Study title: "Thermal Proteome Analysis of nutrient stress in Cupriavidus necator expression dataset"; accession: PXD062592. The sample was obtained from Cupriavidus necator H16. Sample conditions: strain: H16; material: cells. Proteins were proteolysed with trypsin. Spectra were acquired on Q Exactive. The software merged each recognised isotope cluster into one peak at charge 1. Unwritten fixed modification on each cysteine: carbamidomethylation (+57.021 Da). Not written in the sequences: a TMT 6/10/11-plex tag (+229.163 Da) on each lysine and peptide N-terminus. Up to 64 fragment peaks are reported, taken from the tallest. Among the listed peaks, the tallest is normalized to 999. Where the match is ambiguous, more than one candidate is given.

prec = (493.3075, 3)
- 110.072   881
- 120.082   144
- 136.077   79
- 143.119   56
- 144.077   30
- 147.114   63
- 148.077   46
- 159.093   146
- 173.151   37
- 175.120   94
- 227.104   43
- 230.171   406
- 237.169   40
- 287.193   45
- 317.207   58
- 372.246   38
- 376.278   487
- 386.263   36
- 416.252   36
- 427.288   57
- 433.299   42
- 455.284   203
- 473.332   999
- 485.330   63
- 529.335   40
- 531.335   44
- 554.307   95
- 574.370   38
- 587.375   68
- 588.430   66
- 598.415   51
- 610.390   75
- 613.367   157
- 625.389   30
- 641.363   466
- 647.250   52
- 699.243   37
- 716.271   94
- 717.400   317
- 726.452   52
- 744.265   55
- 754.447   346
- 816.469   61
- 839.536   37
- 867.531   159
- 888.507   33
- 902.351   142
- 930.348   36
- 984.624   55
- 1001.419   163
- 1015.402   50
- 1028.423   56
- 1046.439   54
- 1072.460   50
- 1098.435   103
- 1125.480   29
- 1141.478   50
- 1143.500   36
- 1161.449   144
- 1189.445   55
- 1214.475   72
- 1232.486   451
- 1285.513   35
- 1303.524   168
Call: GPAWLLHPK picked at isotope +1
Assignment confidence: 85%
Modified residues: only the fixed ones | Calculated monoisotopic mass: 1475.9018 Da | Matched intensity: 55% | Neutral mass: 1476.901 Da (M+1 peak)
Annotated peaks:
* 110.07 = imm. H
* 159.09 = imm. W
* 230.17 = tag ion
* 237.17 = y2++
* 287.19 = b1
* 376.28 = y1
* 427.29 = a3
* 455.28 = b3
* 473.33 = y2
* 610.39 = y3
* 613.37 = a4
* 641.36 = b4
* 726.45 = a5
* 754.45 = b5
* 839.54 = a6
* 867.53 = b6